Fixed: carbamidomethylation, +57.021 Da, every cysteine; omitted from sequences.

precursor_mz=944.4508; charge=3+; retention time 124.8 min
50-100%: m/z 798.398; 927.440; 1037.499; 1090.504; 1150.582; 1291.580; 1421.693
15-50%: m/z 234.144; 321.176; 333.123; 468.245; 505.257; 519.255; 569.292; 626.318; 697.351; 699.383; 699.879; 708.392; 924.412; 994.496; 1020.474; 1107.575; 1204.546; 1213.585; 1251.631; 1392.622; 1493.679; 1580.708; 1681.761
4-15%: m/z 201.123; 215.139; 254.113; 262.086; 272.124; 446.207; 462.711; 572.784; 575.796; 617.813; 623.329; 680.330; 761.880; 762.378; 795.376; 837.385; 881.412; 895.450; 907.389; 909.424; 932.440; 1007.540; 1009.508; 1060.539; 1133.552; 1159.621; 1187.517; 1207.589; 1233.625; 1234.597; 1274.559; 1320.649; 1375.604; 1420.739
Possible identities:
1. (+43.01)-TVNKHGDEIITSTTSNYETQTFSSK, fairly high
Elemental formula: C119H187N33O47; Monoisotopic mass: 2830.3257 Da; Intensity explained: 73%; Bonds covered: 18 of 24; Protein: Pre-mRNA-processing-splicing factor 8 (PRPF8, Q6P2Q9); Species: Homo sapiens; Neutral mass: 2830.331 Da; Residues the ladder does not order: T1-H5, G6-D7, S24-K25
Labelled peaks:
234.144 → y2
321.176 → y3
468.245 → y4
569.292 → y5
697.351 → y6
798.398 → y7
927.440 → y8
1090.504 → y9
1204.546 → y10
1291.580 → y11
1392.622 → y12
1493.679 → y13
1580.708 → y14
1681.761 → y15
623.329 → b5
795.376 → b7
924.412 → b8
462.711 → b8++
1037.499 → b9
519.255 → b9++
1150.582 → b10
575.796 → b10++
1251.631 → b11
626.318 → b11++
680.330 → y6-NH3
909.424 → y8-H2O
1187.517 → y10-NH3
1274.559 → y11-NH3
1375.604 → y12-NH3
907.389 → b8-NH3
1020.474 → b9-NH3
1133.552 → b10-NH3
1233.625 → b11-H2O
1234.597 → b11-NH3
1320.649 → b12-H2O
1421.693 → b13-H2O
761.880 → b14-H2O++
1009.508 → a9
215.139 → int(IT)
762.378 → b14-H2O++ iso1

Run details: Taxon: Homo sapiens. Allele-specific transcription factor binding at colorectal cancer risk SNPs was mapped by DNA pulldown of nuclear extracts from colorectal cancer cell lines with reference or alternate allele oligonucleotides, followed by quantitative proteomics. The design compares the two alleles of each SNP, with rs1800734 studied in most depth across three cell lines. Experimental condition: strain: LoVo. Protease: trypsin. Precursor fragmentation: HCD.